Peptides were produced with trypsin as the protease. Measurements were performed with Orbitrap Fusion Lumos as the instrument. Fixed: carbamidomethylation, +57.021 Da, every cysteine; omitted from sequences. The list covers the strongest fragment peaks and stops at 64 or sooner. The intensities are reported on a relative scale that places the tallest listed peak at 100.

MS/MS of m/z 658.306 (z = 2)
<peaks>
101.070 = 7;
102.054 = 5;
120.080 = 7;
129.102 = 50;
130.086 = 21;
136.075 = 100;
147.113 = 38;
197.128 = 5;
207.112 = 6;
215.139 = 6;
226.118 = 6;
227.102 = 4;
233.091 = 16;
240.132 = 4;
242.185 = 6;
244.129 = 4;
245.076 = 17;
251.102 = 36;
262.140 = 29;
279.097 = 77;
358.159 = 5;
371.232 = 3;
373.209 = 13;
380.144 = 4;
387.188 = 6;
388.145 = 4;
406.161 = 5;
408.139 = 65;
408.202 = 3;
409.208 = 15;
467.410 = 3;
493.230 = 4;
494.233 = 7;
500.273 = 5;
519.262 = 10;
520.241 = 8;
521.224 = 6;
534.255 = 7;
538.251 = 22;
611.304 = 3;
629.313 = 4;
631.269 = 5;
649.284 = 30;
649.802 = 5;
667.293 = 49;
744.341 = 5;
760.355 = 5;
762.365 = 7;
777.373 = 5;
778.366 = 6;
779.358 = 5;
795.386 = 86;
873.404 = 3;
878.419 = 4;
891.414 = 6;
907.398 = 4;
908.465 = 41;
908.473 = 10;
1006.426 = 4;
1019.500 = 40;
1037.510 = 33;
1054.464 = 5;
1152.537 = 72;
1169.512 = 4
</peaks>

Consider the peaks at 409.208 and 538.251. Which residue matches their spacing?
Taking the difference yields 129.043, in agreement with glutamate (E), residue mass 129.043.

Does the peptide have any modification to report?
No, nothing to report.

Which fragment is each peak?
102.054 is immonium E, 120.080 is immonium F, 129.102 is y(1)-H2O, 130.086 is y(1)-NH3, 136.075 is immonium Y, 147.113 is y(1), 242.185 is int. IK, 244.129 is y(2)-H2O, 245.076 is int. DE, 251.102 is a(2), 262.140 is y(2), 279.097 is b(2), 358.159 is int. DEI, 380.144 is a(3), 387.188 is int. KEE, 406.161 is int. EEF, 408.139 is b(3), 409.208 is y(3), 493.230 is a(4), 500.273 is int. EIKE, 519.262 is y(8) 2+, 520.241 is y(4)-H2O, 521.224 is b(4), 534.255 is int. KEEF, 538.251 is y(4), 649.284 is y(5)-H2O, 667.293 is y(5), 760.355 is b(6)-H2O, 777.373 is y(6)-H2O, 778.366 is b(6), 795.386 is y(6), 907.398 is b(7), 908.473 is y(7), 1019.500 is y(8)-H2O, 1037.510 is y(8), 1054.464 is b(8), 1152.537 is y(9)

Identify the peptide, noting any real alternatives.
- YDEIKEEFDK, probability 0.99

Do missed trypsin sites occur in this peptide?
Yes, 1: after K5.

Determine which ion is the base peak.
Peak m/z 136.075 -> immonium Y: the immonium ion of tyrosine.

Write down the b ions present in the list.
b2, b3, b4, b6, b7 and b8.